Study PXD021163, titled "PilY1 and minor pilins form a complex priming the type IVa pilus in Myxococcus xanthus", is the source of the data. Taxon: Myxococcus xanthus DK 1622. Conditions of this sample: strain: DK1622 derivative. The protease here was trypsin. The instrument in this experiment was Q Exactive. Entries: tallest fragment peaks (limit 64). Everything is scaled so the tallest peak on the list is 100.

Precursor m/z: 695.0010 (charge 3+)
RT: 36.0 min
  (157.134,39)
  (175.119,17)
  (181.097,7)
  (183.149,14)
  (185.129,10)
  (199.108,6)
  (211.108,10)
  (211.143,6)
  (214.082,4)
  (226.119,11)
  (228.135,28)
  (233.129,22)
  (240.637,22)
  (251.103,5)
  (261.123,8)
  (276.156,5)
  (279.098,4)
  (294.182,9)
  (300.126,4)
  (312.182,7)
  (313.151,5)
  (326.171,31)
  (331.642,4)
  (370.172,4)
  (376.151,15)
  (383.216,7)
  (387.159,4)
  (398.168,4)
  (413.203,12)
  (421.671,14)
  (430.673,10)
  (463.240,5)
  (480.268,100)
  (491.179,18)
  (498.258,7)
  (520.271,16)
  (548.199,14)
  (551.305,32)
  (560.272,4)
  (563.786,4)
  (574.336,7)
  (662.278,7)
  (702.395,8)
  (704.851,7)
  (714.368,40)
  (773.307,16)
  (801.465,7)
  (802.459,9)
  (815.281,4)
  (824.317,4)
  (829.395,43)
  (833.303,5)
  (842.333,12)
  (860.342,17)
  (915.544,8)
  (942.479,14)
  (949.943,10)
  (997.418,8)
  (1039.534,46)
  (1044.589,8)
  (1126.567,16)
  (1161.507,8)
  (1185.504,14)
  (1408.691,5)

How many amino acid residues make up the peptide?
Its length is 19 residues.

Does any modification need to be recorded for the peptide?
No.

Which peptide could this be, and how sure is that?
ALPYDDGPQSPLDYAPAHR
Confidence: 0.99

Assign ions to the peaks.
157.134 a2, 175.119 y1, 183.149 int. LP-CO, 185.129 b2, 211.143 int. LP, 226.119 int. PQ, 233.129 int. PY-CO, 240.637 y4++, 251.103 int. YD-CO, 261.123 int. PY, 276.156 y5++, 279.098 int. YD, 313.151 int. PQS, 326.171 int. PLD, 370.172 int. GPQS, 376.151 int. PYD, 383.216 y3, 398.168 int. DGPQ, 413.203 int. SPLD, 463.240 y4-NH3, 480.268 y4, 491.179 int. PYDD, 520.271 y9++, 548.199 int. PYDDG, 551.305 y5, 560.272 b5, 563.786 y10++, 704.851 y13++, 714.368 y6, 829.395 y7, 942.479 y8, 949.943 y17++, 1039.534 y9, 1126.567 y10, 1408.691 y13

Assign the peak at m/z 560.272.
The ion b5 gives the peak at m/z 560.272; it corresponds to the first 5 residues (ALPYD), charge 1+.

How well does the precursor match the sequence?
Since the calculated m/z is 695.0008, the error works out to +0.2 ppm.

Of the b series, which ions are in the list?
b2 and b5.